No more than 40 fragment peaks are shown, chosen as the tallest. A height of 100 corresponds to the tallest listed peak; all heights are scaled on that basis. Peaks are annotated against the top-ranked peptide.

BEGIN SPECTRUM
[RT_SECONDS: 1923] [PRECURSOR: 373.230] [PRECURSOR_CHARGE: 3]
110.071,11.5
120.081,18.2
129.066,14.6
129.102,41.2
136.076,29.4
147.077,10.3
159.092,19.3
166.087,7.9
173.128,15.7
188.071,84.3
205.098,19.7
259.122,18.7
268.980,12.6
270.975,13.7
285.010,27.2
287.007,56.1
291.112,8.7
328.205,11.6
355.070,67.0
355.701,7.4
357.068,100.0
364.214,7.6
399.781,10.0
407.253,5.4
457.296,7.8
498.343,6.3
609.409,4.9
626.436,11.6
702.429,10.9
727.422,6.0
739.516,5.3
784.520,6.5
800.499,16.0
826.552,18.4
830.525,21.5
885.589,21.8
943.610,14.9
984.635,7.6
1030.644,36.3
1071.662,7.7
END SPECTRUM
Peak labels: 205.098 [y1]; 702.429 [y5]; 830.525 [y6]; 943.610 [y7]; 1030.644 [y8]; 800.499 [b7]; 457.296 [b8^2+]; 407.253 [y6-NH3^2+]; 147.077 [a2]; 498.343 [internal-KKQI]; 159.092 [Imm-W]
Proposed sequence: SSLKKKQIW
Confidence: 99%
PTMs: none; Calculated monoisotopic mass: 1116.6655 Da; Matched intensity: 21%; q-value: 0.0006; From protein: Fascin (FSCN1, Q16658); Protein's organism: Homo sapiens; Precursor neutral mass: 1116.668 Da

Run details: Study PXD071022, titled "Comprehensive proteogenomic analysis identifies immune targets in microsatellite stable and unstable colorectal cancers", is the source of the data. The origin of the sample is Homo sapiens. Sample conditions: material: primary tumor tissue (colon); clinical group: colorectal adenocarcinoma; extract: HLA class I peptides (W6/32 immunoprecipitation). Proteolytic digestion was not part of the sample preparation. For these measurements the instrument was Orbitrap Ascend.